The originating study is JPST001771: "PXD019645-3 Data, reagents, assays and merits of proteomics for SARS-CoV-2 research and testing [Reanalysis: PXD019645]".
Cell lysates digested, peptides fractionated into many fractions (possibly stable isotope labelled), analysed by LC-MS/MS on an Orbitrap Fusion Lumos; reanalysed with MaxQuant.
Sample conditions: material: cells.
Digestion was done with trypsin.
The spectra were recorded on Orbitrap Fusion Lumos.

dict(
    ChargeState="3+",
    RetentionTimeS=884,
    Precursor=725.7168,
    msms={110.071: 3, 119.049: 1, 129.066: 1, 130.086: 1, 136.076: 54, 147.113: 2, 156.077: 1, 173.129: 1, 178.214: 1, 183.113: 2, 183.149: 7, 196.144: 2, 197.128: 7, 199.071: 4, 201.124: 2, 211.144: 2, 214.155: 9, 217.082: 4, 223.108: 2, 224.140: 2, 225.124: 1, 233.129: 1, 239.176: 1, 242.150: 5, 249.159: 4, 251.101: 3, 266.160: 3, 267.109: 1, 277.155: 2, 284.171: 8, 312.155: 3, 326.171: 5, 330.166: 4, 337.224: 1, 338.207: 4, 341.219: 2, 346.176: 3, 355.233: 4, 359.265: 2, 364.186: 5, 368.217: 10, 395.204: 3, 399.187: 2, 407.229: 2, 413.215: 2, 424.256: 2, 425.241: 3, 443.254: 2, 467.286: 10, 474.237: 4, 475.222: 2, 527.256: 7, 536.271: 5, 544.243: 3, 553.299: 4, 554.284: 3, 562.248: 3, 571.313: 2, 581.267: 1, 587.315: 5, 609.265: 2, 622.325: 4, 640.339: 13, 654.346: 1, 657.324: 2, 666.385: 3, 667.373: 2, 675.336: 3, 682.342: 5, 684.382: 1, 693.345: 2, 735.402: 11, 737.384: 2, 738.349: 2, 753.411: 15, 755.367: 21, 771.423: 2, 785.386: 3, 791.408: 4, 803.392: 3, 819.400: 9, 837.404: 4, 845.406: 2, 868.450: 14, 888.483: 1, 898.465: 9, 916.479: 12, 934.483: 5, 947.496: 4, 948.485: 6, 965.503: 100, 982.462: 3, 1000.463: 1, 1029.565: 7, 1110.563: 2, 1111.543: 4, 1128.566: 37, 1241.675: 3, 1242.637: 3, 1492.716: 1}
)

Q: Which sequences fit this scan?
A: QLLSELSYIYPIDLNEHK
Confidence: confident, 99%

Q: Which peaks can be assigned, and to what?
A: 110.07 imm. H; 130.09 y1-NH3; 136.08 imm. Y; 147.11 y1; 173.13 int. LS-CO; 183.11 int. LS-H2O; 183.15 int. PI-CO; 199.07 int. SE-H2O; 201.12 int. LS; 211.14 int. PI; 214.16 a2; 217.08 int. SE; 223.11 int. SY-CO; 224.14 b2-H2O; 225.12 b2-NH3; 242.15 b2; 249.16 int. YI-CO; 251.10 int. SY; 266.16 y2-H2O; 267.11 int. EH; 277.16 int. YI; 284.17 y2; 312.16 int. LSE-H2O; 326.17 int. PID; 330.17 int. LSE; 337.22 b3-H2O; 338.21 b3-NH3; 346.18 int. LSY-H2O; 355.23 b3; 364.19 int. LSY; 395.20 y3-H2O; 413.22 y3; 424.26 b4-H2O; 425.24 b4-NH3; 527.26 y4; 553.30 b5-H2O; 554.28 b5-NH3; 571.31 b5; 622.33 y5-H2O; 640.34 y5; 666.39 b6-H2O; 682.34 int. PIDLNE; 753.41 b7-H2O; 755.37 y6; 771.42 b7; 868.45 y7; 916.48 b8-H2O; 934.48 b8; 947.50 y8-H2O; 948.49 y8-NH3; 965.50 y8; 1029.57 b9-H2O; 1110.56 y9-H2O; 1111.54 y9-NH3; 1128.57 y9

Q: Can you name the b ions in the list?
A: b2, b3, b5, b7 and b8.

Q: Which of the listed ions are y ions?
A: y1, y2, y3, y4, y5, y6, y7, y8 and y9.

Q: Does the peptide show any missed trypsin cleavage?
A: Count: 0.

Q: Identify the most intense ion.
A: The ion y8 accounts for m/z 965.503: the last 8 residues (PIDLNEHK), charge 1+.